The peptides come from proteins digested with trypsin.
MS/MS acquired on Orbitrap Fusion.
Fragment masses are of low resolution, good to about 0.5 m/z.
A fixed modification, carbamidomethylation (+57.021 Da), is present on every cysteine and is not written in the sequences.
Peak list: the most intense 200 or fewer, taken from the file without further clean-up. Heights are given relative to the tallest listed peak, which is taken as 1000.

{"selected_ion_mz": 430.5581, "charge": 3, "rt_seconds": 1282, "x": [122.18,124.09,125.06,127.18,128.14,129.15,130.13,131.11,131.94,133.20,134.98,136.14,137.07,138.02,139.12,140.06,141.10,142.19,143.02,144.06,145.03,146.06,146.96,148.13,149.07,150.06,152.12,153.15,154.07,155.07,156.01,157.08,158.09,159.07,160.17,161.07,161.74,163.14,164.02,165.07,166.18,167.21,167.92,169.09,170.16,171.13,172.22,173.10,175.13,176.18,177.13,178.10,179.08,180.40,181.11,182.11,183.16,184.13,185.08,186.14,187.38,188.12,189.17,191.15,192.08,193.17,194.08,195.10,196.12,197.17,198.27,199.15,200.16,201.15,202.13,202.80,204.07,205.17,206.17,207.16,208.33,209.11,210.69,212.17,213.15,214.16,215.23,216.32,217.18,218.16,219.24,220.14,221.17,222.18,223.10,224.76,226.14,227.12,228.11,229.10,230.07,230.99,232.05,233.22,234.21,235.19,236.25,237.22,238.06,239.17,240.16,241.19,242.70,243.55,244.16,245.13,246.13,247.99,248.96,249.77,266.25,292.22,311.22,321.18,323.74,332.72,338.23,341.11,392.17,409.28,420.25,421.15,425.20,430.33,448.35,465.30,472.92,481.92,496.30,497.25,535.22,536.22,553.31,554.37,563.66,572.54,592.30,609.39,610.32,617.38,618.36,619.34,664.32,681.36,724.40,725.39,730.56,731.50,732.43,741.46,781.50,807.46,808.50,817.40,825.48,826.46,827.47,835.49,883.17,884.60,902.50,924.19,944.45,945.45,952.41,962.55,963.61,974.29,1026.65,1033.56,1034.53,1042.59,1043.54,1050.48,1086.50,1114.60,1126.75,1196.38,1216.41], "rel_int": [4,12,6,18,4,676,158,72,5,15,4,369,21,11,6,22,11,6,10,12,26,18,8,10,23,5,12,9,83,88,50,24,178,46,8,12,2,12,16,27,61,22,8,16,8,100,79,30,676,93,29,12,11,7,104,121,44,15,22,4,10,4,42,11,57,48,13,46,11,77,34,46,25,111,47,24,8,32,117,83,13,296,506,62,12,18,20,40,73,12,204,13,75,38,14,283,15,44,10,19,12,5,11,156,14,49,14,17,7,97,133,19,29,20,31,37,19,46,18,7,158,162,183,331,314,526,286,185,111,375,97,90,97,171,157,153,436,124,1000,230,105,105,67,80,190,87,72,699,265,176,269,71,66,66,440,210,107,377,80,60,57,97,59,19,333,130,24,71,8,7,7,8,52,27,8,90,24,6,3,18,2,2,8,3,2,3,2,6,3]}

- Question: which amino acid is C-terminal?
  R (arginine).

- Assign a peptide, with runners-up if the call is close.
    KQAHTDLSAYR | almost certain

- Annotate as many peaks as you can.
  - 129.15: b2^2
- 136.14: immonium Y
- 158.09: y1-NH3
- 175.13: y1
- 205.17: y3^2
- 233.22: b4^2
- 239.17: b2-H2O
- 240.16: b2-NH3
- 311.22: b3-NH3
- 338.23: y2
- 341.11: b6^2
- 409.28: y3
- 448.35: b4-NH3
- 465.30: b4
- 472.92: y8-H2O^2
- 481.92: y8^2
- 496.30: y4
- 497.25: y4 isotope
- 609.39: y5
- 610.32: y5 isotope
- 664.32: b6-NH3
- 681.36: b6
- 724.40: y6
- 725.39: y6 isotope
- 807.46: y7-H2O
- 808.50: y7-H2O isotope
- 825.48: y7
- 826.46: y7 isotope
- 944.45: y8-H2O
- 962.55: y8
- 963.61: y8 isotope

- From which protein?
  Alanine--tRNA ligase (alaS, A0QWQ4), residues 445 to 455.